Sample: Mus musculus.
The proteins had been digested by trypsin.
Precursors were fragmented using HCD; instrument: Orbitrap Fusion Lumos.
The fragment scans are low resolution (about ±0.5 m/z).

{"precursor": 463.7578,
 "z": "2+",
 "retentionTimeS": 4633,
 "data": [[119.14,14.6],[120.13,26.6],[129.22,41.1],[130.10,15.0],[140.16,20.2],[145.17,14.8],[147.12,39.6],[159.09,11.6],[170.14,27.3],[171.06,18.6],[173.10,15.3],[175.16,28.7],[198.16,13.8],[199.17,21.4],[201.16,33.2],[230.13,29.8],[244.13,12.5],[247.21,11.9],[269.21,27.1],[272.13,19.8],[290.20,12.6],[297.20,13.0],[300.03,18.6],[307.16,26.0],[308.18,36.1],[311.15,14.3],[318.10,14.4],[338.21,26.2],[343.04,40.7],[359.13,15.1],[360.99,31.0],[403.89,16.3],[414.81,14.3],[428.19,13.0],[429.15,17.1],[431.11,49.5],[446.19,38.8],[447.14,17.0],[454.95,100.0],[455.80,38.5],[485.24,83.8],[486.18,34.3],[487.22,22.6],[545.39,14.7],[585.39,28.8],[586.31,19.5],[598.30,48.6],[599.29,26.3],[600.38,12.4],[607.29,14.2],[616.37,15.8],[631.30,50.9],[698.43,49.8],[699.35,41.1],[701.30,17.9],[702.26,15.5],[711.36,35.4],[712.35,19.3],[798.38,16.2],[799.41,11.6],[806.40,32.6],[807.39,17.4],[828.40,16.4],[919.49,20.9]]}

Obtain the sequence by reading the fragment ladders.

The neutral mass is 925.501 Da for the 2+ precursor at m/z 463.7578.

y ions: C-terminus first, starting mass water plus a proton (19.018):
y1 175.16: +156.14 = R
y2 338.21: +163.05 = Y
y3 485.24: +147.03 = F
y4 598.30: +113.06 = L/I
y5 711.36: +113.06 = L/I
y6 798.38: +87.02 = S
From: last y ion; to: whole peptide (MH+); difference: 128.13 = K/Q

The spectrum is assigned to QSLIFYR, calculated mass 925.502 Da. Telling L from I or K from Q takes more than these masses.

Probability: 99%
Ion assignments: 175.16 y1, 338.21 y2, 485.24 y3, 598.30 y4, 711.36 y5, 798.38 y6, 198.16 b2-18, 199.17 b2-17, 311.15 b3-18, 454.95 prec-18^2, 120.13 F immonium, 486.18 y3 iso1, 712.35 y5 iso1